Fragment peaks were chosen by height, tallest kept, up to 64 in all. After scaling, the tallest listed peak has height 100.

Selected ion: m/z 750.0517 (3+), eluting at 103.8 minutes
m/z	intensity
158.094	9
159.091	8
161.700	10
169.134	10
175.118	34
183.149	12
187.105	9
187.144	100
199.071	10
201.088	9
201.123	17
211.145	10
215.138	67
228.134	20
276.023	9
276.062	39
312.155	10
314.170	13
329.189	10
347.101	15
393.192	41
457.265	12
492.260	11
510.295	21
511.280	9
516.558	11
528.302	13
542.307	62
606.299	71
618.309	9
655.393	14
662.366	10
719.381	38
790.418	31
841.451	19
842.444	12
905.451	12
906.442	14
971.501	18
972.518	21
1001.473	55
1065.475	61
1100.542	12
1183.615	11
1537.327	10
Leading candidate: TILEALNTDLVC[+57.0215]DAINVAM[+15.9949]R (99%)
Monoisotopic mass: 2247.1239 Da | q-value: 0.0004 | Precursor neutral mass: 2247.133 Da
Peaks accounted for: 175.118 -> y1; 393.192 -> y3; 492.260 -> y4; 606.299 -> y5; 719.381 -> y6; 790.418 -> y7; 905.451 -> y8; 1065.475 -> y9; 215.138 -> b2; 457.265 -> b4; 528.302 -> b5; 971.501 -> b9; 158.094 -> y1-17; 542.307 -> y5-64; 841.451 -> y8-64; 1001.473 -> y9-64; 1100.542 -> y10-64; 510.295 -> b5-18; 187.144 -> a2; 201.088 -> internal EA; 228.134 -> internal LN; 276.062 -> internal C[+57.0215]D; 314.170 -> internal LEA; 347.101 -> internal C[+57.0215]DA

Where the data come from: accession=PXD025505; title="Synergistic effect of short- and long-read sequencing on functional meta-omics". Recorded for this sample: organism: human gut metagenome; material: feces; clinical group: healthy; extract: protein fraction from sequential DNA/RNA/protein extraction, in-gel tryptic digest. Proteolysis was carried out with trypsin. For these measurements the instrument was Q Exactive HF.